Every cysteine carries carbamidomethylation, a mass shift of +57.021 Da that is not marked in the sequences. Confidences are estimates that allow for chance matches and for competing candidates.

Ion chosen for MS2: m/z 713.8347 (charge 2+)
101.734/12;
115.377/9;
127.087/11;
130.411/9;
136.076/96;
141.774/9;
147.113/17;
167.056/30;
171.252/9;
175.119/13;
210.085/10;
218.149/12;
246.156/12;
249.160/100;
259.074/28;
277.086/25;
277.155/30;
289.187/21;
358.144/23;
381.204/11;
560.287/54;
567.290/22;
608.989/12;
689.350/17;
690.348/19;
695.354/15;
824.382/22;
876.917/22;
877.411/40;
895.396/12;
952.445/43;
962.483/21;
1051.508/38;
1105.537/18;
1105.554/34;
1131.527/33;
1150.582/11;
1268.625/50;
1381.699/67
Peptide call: EM[+15.9949]VVQEQSSFAR, probability 0.99
Modified residues: oxidation on M2; Mass error: -0.7 ppm; Matched intensity: 24%; Bond coverage: 8 of 11; Residues the ladder does not order: E1-M2, S8-F10
Peak labels: {"y1+": 175.119, "y2+": 246.156, "b2-H2O+": 259.074, "b2+": 277.086, "b3-H2O+": 358.144, "y5+": 567.290, "y6+": 695.354, "y7+": 824.382, "y8+": 952.445, "y9+": 1051.508, "y10+": 1150.582}

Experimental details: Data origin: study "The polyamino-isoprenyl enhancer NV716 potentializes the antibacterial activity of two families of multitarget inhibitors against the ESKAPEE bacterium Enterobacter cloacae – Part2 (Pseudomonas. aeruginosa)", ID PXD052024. The sample analysed here came from Pseudomonas aeruginosa BWHPSA046. Sample conditions: strain: PAO1; material: total cell lysate; extract: streptavidin enrichment of desthiobiotin-clicked proteins. The proteins had been digested by trypsin. The peptides were measured on Q Exactive Plus. Peaks come from MaxQuant's processed lists, in which most multiply charged fragments are given as 1+.